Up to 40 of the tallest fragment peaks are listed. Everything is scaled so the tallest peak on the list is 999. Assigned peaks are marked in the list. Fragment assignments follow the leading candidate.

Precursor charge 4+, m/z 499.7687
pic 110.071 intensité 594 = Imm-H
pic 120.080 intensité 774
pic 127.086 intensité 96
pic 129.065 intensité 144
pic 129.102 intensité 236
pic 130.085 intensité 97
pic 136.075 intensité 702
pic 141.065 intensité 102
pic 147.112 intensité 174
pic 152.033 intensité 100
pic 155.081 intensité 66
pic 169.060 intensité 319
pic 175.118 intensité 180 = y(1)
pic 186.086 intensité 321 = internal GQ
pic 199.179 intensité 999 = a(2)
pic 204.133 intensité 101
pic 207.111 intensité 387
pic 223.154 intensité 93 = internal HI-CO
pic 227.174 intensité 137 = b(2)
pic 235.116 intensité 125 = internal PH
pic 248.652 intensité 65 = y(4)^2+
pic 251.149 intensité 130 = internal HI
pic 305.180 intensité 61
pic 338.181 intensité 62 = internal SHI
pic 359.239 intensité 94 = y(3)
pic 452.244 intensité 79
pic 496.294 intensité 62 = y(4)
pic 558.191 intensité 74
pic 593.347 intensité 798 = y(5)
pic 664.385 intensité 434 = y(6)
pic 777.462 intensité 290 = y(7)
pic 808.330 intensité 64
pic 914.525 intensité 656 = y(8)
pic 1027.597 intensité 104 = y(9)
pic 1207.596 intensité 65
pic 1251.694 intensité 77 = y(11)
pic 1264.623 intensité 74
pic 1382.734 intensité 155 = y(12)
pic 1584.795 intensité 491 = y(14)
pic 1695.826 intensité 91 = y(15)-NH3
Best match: LIGQSDMSHIHIAPHALR
How sure: high, 99%
Other possibilities: none
Modifications: none; Formula: C87H142N28O24S; Share of listed intensity explained: 62%; Cleavages seen: 12 of 17; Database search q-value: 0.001; Observed mass: 1995.046 Da

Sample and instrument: The proteins were cleaved with trypsin. Note that the instrument was Q Exactive. The software merged each recognised isotope cluster into one peak at charge 1.